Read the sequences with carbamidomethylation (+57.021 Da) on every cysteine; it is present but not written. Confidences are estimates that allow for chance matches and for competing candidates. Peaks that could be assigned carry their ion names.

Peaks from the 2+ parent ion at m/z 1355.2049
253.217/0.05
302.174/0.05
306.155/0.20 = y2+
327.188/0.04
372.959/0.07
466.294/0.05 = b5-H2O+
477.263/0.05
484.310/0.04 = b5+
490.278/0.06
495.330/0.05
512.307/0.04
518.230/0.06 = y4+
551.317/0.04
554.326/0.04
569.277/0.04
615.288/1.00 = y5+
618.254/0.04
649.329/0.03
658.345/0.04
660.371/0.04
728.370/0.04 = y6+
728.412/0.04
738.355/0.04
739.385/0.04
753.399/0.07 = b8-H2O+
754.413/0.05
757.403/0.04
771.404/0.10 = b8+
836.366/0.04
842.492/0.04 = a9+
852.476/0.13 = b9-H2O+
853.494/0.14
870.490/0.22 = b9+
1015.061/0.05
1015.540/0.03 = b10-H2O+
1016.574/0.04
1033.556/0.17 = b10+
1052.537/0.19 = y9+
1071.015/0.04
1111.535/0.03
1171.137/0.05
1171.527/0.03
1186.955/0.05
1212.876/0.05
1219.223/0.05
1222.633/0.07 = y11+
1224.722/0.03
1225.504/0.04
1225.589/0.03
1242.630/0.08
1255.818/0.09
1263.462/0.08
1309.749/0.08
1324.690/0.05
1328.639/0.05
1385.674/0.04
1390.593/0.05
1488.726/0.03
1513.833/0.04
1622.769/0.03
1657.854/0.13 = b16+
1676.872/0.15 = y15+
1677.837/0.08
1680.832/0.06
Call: LIGTVTGEVYPIEDGIPNLLPPDMR
Confidence: 90%
Modified residues: none
Theoretical neutral mass: 2708.4095 Da
Share of listed intensity explained: 54%
Backbone bonds with an ion: 10 of 24
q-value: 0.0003
Observed mass: 2708.395 Da

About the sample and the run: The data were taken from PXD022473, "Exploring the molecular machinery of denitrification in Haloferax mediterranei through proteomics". In terms of species, the sample is from Haloferax mediterranei ATCC 33500. Experimental condition: strain: R-4 (ATCC 33500); material: membrane fraction (detergent micelles); genotype: wild type; treatment: anaerobic with 50 mM nitrate (denitrifying); time: 6 days anaerobic incubation; medium: 20% salt water with 0.5% yeast extract; extract: Triton X-100 solubilised membrane proteins; method: reversed-phase peptide LC, positive ESI QTOF, Auto MS/MS. Peptides were generated by digestion with trypsin. Fragmented by CID.